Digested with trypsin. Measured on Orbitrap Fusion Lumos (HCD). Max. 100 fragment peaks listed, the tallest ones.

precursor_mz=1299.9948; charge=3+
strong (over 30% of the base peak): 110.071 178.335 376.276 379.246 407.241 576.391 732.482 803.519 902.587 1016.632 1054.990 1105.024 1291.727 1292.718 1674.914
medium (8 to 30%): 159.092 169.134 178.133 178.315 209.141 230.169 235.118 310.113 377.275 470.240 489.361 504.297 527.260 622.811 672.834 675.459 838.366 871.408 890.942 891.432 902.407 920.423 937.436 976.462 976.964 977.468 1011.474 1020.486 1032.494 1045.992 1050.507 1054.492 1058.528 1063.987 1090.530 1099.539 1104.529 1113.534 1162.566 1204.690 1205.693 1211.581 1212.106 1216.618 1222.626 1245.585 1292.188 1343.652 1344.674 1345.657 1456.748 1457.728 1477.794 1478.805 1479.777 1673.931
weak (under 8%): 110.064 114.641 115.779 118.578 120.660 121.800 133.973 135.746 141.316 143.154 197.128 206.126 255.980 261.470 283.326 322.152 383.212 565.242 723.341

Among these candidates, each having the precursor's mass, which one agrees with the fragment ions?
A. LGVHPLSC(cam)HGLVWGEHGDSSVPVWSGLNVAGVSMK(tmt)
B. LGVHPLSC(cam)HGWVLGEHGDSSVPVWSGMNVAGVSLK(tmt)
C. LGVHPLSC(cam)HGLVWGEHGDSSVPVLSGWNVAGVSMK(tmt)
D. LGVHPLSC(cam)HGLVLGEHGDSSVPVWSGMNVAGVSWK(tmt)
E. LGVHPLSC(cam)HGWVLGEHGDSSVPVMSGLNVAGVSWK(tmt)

B, that is, LGVHPLSC(cam)HGWVLGEHGDSSVPVWSGMNVAGVSLK(tmt). Matches (b and y ions) = 10 for A, 19 for B, 8 for C, 4 for D and 10 for E.

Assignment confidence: 99%
Peak identities: [(376.28, "y1"), (489.36, "y2"), (576.39, "y3"), (675.46, "y4"), (732.48, "y5"), (803.52, "y6"), (902.59, "y7"), (1016.63, "y8"), (1204.69, "y10"), (1291.73, "y11"), (1477.79, "y12"), (1673.93, "y14"), (407.24, "b4"), (504.30, "b5"), (1058.53, "b10"), (622.81, "b11^2"), (1343.65, "b12"), (1456.75, "b13"), (976.46, "b18^2"), (1054.49, "b20-H2O^2"), (379.25, "a4"), (169.13, "int VP-CO"), (197.13, "int VP"), (235.12, "int HP"), (310.11, "int HGD"), (470.24, "int PVWS"), (527.26, "int PVWSG"), (110.07, "H immonium"), (159.09, "W immonium"), (230.17, "whole tag"), (976.96, "b18^2+i"), (977.47, "b18^2+2i"), (1054.99, "b20-H2O^2+i"), (1205.69, "y10+i"), (1478.81, "y12+i")]